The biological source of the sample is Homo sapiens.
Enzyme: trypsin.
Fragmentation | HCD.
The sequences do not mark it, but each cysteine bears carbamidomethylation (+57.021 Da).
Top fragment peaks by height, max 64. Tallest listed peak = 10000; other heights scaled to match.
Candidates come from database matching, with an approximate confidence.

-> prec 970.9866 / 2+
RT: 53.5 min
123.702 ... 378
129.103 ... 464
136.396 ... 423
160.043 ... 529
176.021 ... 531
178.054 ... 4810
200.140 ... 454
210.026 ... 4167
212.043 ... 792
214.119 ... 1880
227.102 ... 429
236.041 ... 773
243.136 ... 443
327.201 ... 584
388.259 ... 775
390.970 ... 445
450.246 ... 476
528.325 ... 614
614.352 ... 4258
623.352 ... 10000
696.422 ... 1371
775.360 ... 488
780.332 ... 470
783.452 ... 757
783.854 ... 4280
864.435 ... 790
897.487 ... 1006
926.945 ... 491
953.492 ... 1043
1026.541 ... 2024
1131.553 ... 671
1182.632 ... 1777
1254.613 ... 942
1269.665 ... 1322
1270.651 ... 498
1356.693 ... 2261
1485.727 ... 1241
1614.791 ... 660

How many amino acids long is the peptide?
19 residues.

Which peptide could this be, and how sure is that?
1) VNLEESSGVENSPAGARPK	very strong, 99%

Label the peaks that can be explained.
129.103 is y1-H2O; 214.119 is b2; 327.201 is b3; 528.325 is y5; 696.422 is y7; 783.452 is y8; 864.435 is y17²⁺; 897.487 is y9; 1026.541 is y10; 1182.632 is y12; 1269.665 is y13; 1356.693 is y14; 1485.727 is y15; 1614.791 is y16

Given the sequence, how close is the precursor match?
The mass error is -0.7 ppm, as the calculated m/z is 970.9872.

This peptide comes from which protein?
Sec1 family domain-containing protein 1 (SCFD1, Q8WVM8), residues 292 to 310.

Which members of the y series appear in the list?
y5, y7, y8, y9, y10, y12, y13, y14, y15, y16 and y17.